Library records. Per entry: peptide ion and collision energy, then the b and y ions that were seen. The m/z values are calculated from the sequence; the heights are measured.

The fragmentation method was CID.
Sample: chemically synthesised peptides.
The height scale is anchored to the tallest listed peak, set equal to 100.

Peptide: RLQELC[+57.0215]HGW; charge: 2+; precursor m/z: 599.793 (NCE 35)
205.10 3 y1
262.12 10 y2
264.15 1 b4^2
270.19 3 b2
280.11 1 y4^2
320.69 1 b5^2
336.65 1 y5^2
398.25 5 b3
399.18 21 y3
400.71 4 b6^2
465.20 1 y7^2
469.24 51 b7^2
497.75 100 b8^2
527.29 24 b4
559.21 13 y4
640.38 29 b5
672.29 9 y5
800.41 74 b6
801.33 23 y6
929.39 1 y7
937.47 24 b7
994.49 2 b8
1042.48 1 y8

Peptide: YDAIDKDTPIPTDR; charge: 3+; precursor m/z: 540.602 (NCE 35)
175.12 1 y1
244.63 14 y4^2
279.10 7 b2
290.15 1 y2
301.17 1 y5^2
349.70 17 y6^2
350.13 17 b3
391.19 3 y3
400.22 1 y7^2
411.19 1 b7^2
457.73 1 y8^2
461.71 6 b8^2
463.22 4 b4
488.25 100 y4
510.24 21 b9^2
521.78 3 y9^2
566.78 31 b10^2
578.25 2 b5
579.29 10 y10^2
601.33 3 y5
615.31 1 b11^2
635.84 6 y11^2
665.83 1 b12^2
671.35 21 y12^2
698.38 6 y6
706.34 1 b6
723.34 1 b13^2
728.87 4 y13^2
799.43 1 y7
821.37 1 b7
914.46 1 y8
922.42 10 b8
1019.47 1 b9
1042.55 1 y9
1132.55 6 b10

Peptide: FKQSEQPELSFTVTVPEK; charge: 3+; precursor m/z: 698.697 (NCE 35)
276.16 7 y2
276.17 7 b2
287.17 1 y5^2
373.21 89 y3
387.22 3 y7^2
404.23 3 b3
423.21 2 b7^2
460.76 12 y8^2
472.28 86 y4
487.73 18 b8^2
491.26 2 b4
504.27 6 y9^2
544.27 31 b9^2
560.82 8 y10^2
573.32 94 y5
587.79 36 b10^2
620.30 21 b5
625.34 4 y11^2
661.32 26 b11^2
672.39 64 y6
673.86 52 y12^2
711.85 28 b12^2
737.89 12 y13^2
748.36 61 b6
761.38 46 b13^2
773.44 100 y7
811.91 100 b14^2
845.42 2 b7
861.44 75 b15^2
909.96 13 y16^2
909.97 13 b16^2
920.51 42 y8
974.46 29 b8
974.49 29 b17^2
1007.54 34 y9
1087.54 13 b9
1120.62 8 y10
1174.57 9 b10
1249.67 2 y11
1321.64 3 b11
1346.72 2 y12
1422.69 1 b12
1521.76 1 b13

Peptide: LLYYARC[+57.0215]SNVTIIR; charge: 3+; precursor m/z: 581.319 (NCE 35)
175.12 1 y1
201.15 1 y3^2
227.18 7 b2
251.67 1 y4^2
288.20 1 y2
301.21 1 y5^2
358.23 1 y6^2
390.24 3 b3
401.29 2 y3
470.74 1 b7^2
481.76 1 y8^2
502.33 13 y4
514.26 2 b8^2
553.30 2 b4
559.81 6 y9^2
571.28 9 b9^2
595.33 7 y10^2
601.40 5 y5
620.81 12 b10^2
624.34 1 b5
671.33 2 b11^2
676.86 19 y11^2
715.45 2 y6
727.88 1 b12^2
758.39 100 y12^2
780.44 1 b6
784.42 1 b13^2
802.48 1 y7
814.93 3 y13^2
940.47 1 b7
962.51 1 y8
1027.50 1 b8
1141.55 1 b9
1240.61 1 b10

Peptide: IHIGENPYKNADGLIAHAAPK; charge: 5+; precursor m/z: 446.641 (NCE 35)
147.11 1 y1
158.10 1 y3^2
175.10 1 y5^3
198.78 1 y6^3
211.13 1 b4^2
236.48 3 y7^3
244.17 1 y2
251.15 4 b2
262.15 2 y5^2
274.17 2 y8^3
275.65 3 b5^2
293.18 2 y9^3
297.67 26 y6^2
315.20 4 y3
331.52 2 y10^3
332.67 29 b6^2
354.21 74 y7^2
355.20 7 y11^3
364.23 2 b3
381.20 2 b7^2
386.24 1 y4
410.76 1 y8^2
413.22 2 b11^3
421.26 12 b4
435.91 14 y13^3
462.73 2 b8^2
470.57 2 b13^3
490.27 15 y14^3
496.78 8 y10^2
508.26 1 b14^3
522.62 100 y15^3
526.78 1 b9^2
532.30 2 y11^2
545.95 2 b15^3
550.30 9 b5
560.63 4 y16^3
569.63 1 b16^3
583.80 5 b10^2
589.32 1 y12^2
594.34 1 y6
615.32 1 b17^3
619.32 3 b11^2
653.37 1 y13^2
660.35 1 y19^3
664.34 22 b6
676.83 2 b12^2
695.03 1 b20^3
705.34 5 b13^2
706.04 2 y20^3
707.42 1 y7
734.90 1 y14^2
761.39 1 b7
761.89 1 b14^2
924.46 1 b8
1052.55 1 b9

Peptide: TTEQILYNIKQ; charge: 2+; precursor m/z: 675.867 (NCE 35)
203.10 3 b2
275.17 43 y2
332.15 3 b3
333.18 1 y5^2
388.26 16 y3
446.27 1 y7^2
460.20 15 b4
502.30 61 y4
510.30 2 y8^2
573.29 49 b5
574.82 20 y9^2
602.83 12 b10^2
625.34 3 y10^2
665.36 67 y5
686.37 44 b6
778.45 78 y6
849.44 46 b7
891.53 25 y7
963.48 17 b8
1019.59 17 y8
1076.56 100 b9
1148.63 14 y9
1204.66 33 b10
1249.68 1 y10

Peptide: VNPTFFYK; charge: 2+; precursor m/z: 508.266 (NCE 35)
147.11 1 y1
214.12 29 b2
310.18 1 y2
311.17 1 b3
353.18 1 y5^2
401.71 18 y6^2
412.22 1 b4
457.24 1 y3
458.73 4 y7^2
559.29 1 b5
604.31 1 y4
705.36 1 y5
706.36 1 b6
802.41 100 y6
869.42 1 b7
916.46 1 y7

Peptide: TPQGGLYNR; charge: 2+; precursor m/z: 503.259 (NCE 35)
175.12 3 y1
199.11 7 b2
283.16 1 y4^2
289.16 16 y2
327.17 4 b3
340.18 2 y6^2
384.19 5 b4
404.21 32 y7^2
441.21 2 b5
452.23 100 y3
452.74 100 y8^2
554.29 5 b6
565.31 6 y4
622.33 20 y5
679.35 62 y6
717.36 2 b7
807.41 36 y7
831.40 2 b8
904.46 1 y8

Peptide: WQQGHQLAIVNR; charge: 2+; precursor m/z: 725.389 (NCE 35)
289.16 19 y2
315.15 26 b2
343.22 1 y6^2
383.17 1 b6^2
388.23 62 y3
407.25 3 y7^2
443.20 10 b3
475.24 1 b8^2
475.78 17 y8^2
500.23 5 b4
501.31 54 y4
504.29 3 y9^2
568.32 39 y10^2
572.35 69 y5
581.31 1 b10^2
632.35 9 y11^2
637.28 42 b5
638.33 20 b11^2
685.44 72 y6
765.34 35 b6
813.49 81 y7
878.43 41 b7
949.46 38 b8
950.55 59 y8
1007.57 100 y9
1062.55 57 b9
1135.63 94 y10
1161.62 25 b10
1263.69 2 y11
1275.66 12 b11

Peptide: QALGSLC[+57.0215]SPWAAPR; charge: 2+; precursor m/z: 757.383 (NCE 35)
272.17 42 y2
313.19 12 b3
343.21 39 y3
370.21 1 b4
414.25 13 y4
457.24 8 b5
570.32 19 b6
572.78 6 y10^2
600.33 8 y5
601.29 13 y11^2
657.83 60 y12^2
693.35 12 y13^2
697.38 74 y6
730.36 21 b7
784.41 65 y7
817.39 12 b8
914.44 2 b9
944.44 100 y8
1057.52 29 y9
1100.52 6 b10
1144.56 18 y10
1171.56 20 b11
1201.58 40 y11
1242.59 28 b12
1314.66 14 y12
1339.65 3 b13
1385.70 1 y13